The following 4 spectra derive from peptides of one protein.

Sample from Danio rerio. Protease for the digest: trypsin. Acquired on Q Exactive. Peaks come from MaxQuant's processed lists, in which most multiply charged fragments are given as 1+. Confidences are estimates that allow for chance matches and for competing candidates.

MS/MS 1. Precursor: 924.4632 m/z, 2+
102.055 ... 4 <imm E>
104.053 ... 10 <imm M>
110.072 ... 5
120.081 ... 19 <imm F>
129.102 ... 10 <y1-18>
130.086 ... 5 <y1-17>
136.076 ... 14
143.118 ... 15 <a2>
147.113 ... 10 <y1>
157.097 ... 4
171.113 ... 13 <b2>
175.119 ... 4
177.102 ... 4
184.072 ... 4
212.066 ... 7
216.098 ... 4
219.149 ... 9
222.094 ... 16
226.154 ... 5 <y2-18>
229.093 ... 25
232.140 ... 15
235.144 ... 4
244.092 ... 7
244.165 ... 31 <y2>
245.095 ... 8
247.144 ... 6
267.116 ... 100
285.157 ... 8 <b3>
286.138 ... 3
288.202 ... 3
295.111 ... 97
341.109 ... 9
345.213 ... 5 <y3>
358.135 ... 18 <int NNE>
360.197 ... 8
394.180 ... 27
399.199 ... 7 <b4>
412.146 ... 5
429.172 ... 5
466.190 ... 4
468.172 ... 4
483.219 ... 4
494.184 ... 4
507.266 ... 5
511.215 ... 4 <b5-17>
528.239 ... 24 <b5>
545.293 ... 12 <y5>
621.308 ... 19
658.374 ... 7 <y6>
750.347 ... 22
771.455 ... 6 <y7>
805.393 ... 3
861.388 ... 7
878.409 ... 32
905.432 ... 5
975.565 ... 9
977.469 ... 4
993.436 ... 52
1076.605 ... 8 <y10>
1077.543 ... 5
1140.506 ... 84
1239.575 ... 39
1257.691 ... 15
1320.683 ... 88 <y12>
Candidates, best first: {"AVNNEPM[+15.9949]TGFLIEATPK": "99%"}

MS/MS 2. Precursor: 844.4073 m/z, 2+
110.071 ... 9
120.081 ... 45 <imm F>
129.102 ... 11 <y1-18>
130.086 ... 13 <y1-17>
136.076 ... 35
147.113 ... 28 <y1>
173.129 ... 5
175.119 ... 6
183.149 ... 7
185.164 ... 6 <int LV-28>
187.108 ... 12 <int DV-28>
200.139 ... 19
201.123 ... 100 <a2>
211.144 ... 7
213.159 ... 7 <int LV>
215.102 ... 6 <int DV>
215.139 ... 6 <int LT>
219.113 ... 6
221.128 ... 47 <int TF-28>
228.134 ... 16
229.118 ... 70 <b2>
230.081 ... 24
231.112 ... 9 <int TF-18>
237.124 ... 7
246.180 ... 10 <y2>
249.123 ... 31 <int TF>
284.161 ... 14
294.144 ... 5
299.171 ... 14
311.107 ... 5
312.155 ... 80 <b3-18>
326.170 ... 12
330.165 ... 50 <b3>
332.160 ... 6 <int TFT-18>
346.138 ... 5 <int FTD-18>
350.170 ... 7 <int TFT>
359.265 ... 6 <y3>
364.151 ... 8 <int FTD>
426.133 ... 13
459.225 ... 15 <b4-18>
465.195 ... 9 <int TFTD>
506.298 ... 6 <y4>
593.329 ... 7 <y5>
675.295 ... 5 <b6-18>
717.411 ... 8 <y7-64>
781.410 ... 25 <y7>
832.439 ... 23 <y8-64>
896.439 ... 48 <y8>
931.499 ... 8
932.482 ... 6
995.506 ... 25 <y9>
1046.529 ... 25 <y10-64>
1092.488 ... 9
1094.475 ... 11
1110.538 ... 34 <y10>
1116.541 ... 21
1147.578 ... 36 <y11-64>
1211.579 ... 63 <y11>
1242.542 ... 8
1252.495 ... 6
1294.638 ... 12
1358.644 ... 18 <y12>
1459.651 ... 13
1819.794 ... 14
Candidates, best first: {"DLTFTDVDSTSM[+15.9949]LVK": "99%"}

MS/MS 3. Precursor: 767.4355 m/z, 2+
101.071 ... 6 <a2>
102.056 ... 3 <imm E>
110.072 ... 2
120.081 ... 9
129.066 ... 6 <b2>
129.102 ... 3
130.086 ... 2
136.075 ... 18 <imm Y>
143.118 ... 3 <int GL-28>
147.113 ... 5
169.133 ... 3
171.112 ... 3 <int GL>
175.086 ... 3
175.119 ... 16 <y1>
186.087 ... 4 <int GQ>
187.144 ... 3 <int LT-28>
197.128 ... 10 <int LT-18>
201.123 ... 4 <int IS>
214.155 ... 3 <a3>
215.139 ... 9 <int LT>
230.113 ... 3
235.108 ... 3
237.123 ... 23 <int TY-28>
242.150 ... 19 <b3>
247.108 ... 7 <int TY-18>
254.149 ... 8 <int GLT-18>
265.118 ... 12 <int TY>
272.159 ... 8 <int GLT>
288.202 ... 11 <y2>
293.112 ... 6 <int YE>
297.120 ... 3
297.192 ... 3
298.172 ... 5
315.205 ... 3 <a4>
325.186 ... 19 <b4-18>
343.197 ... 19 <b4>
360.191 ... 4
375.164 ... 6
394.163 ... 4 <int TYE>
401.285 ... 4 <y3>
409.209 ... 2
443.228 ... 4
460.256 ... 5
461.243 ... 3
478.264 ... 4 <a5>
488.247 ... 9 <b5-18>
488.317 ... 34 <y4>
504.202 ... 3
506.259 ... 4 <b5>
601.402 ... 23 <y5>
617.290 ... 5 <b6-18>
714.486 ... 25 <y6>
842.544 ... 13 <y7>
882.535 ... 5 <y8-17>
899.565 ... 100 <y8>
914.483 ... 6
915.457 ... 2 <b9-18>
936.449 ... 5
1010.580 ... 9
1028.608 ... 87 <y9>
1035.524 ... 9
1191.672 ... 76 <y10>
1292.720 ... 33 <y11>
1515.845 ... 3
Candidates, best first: {"AGLTYEGQLISILR": "99%"}

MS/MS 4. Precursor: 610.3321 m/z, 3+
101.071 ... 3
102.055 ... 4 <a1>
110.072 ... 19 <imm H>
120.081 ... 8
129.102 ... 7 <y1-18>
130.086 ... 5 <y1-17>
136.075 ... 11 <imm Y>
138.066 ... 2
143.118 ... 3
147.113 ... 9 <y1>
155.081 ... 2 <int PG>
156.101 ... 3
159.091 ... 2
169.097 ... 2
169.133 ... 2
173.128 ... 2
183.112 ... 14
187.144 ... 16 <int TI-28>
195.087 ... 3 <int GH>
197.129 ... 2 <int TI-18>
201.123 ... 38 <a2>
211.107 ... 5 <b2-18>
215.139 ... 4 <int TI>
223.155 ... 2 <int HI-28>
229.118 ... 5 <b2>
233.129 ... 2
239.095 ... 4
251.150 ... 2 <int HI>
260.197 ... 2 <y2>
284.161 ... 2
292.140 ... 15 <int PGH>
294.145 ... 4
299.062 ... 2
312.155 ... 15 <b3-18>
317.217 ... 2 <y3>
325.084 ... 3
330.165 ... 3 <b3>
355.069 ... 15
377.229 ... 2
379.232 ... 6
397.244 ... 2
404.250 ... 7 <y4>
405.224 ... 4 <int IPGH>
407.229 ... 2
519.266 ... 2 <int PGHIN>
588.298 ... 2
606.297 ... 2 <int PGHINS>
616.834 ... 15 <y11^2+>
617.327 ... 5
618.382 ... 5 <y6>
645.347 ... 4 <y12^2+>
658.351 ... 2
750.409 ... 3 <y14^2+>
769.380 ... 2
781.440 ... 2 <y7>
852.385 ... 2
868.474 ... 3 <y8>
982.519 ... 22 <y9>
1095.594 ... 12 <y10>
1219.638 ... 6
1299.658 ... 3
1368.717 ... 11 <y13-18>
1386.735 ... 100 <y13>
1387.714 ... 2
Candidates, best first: {"EVTIPGHINSYTISGLK": "99%"}

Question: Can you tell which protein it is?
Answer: Fibronectin (fn1b, A2CEW3).